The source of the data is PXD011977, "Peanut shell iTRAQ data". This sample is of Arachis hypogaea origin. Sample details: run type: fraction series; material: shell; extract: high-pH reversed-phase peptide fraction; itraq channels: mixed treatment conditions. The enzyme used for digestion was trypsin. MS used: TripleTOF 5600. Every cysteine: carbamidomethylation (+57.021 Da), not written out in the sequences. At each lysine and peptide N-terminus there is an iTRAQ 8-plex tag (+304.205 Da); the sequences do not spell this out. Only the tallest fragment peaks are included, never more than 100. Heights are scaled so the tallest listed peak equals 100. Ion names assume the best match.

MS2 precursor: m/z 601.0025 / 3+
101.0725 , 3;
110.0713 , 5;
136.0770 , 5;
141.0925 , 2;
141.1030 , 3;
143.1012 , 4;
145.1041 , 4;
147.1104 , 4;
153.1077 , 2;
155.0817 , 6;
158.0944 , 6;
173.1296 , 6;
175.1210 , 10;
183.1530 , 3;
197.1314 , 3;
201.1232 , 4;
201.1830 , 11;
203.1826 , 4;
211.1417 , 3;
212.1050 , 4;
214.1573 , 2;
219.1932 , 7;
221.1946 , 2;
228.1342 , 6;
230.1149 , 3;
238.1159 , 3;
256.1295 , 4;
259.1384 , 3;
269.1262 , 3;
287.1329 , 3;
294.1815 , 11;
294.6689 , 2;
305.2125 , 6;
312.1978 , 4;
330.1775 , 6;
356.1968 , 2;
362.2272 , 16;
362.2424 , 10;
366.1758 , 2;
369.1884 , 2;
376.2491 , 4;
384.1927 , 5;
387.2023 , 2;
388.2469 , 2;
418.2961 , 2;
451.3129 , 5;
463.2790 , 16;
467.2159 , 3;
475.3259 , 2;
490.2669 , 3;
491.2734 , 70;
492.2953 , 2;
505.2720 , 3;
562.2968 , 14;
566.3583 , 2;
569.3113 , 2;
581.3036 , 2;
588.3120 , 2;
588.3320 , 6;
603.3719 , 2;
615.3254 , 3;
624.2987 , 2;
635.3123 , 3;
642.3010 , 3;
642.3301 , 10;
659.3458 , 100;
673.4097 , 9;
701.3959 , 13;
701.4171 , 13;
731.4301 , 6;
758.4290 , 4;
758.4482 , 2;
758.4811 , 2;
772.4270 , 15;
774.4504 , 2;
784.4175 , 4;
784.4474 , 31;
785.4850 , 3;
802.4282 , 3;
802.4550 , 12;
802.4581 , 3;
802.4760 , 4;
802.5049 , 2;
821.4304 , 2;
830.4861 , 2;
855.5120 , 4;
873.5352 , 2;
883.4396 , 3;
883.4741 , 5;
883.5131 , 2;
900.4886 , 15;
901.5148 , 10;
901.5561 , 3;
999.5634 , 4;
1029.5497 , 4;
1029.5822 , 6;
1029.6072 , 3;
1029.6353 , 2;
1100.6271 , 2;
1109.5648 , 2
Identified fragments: 175.12 y1 +R; 505.27 y4 +TQT; 562.30 y5 +G; 659.35 y6 +P; 330.18 y6^2+; 772.43 y7 +L; 900.49 y8 +Q; 999.56 y9 +V; 1100.63 y10 +T; 362.23 b1 +G; 491.27 b2 +E; 588.33 b3 +P; 701.42 b4 +L; 802.46 b5 +T; 901.51 b6 +V; 1029.58 b7 +Q; 158.09 y1-NH3; 259.14 y2-NH3; 387.20 y3-NH3; 642.33 y6-NH3; 883.47 y8-NH3; 784.45 b5-H2O; 883.51 b6-H2O; 463.28 a2; 873.54 a6; 155.08 PG internal; 173.13 TV-CO internal; 201.12 TV internal; 211.14 PL internal; 228.13 VQ internal; 230.11 TQ internal; 238.12 PGT-H2O internal; 256.13 PGT internal; 269.13 GTQ-H2O internal; 287.13 GTQ internal; 305.21 tag ion
Best match: GEPLTVQLPGTQTR
Assignment confidence: very high
Formula: C71[13C]7H133N22[15N]O25 | Calculated monoisotopic mass: 1800.0048 Da | Precursor error: -10.6 ppm | Intensity explained: 64% | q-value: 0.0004 | Stretches of unproven order: T11-T13